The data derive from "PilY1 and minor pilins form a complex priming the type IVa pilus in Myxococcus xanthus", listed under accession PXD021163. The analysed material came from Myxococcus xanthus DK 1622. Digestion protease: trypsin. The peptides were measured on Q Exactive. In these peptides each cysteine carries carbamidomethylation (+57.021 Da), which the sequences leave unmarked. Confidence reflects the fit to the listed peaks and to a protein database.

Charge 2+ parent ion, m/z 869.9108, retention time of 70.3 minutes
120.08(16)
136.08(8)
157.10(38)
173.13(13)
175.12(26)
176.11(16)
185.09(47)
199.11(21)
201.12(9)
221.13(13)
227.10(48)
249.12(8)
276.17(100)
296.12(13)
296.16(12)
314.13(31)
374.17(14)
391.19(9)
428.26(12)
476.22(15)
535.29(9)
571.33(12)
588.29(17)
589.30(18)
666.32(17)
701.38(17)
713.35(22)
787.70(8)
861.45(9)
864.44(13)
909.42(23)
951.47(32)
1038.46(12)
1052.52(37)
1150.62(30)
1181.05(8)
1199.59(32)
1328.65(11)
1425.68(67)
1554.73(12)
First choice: SPEPEFTSYLCGPVR
Estimated confidence: 99%
PTMs: only the fixed ones
Formula: C77H115N19O25S
Calculated mass: 1737.8032 Da
Mass error: +2.2 ppm
Matched intensity: 61%
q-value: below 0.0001
Taxon: Myxococcus xanthus
Annotated peaks: {"1425.68": "y12", "227.10": "PE internal", "185.09": "b2", "157.10": "a2", "1052.52": "y9", "951.47": "y8", "1199.59": "y10", "314.13": "b3", "175.12": "y1", "713.35": "y12^2", "199.11": "PE-28 internal", "701.38": "y6", "588.29": "y5", "120.08": "immonium F", "374.17": "PEF internal", "296.12": "b3-18", "864.44": "y7", "428.26": "y4", "1554.73": "y13", "1328.65": "y11", "136.08": "immonium Y"}
Probable second peptide in the scan: FTPPTPAASKDEESLEGWGFADTR [z=3] - b2 249.12, y2 276.17, y3 391.19, y6 666.32, y8 909.42, y9 1038.46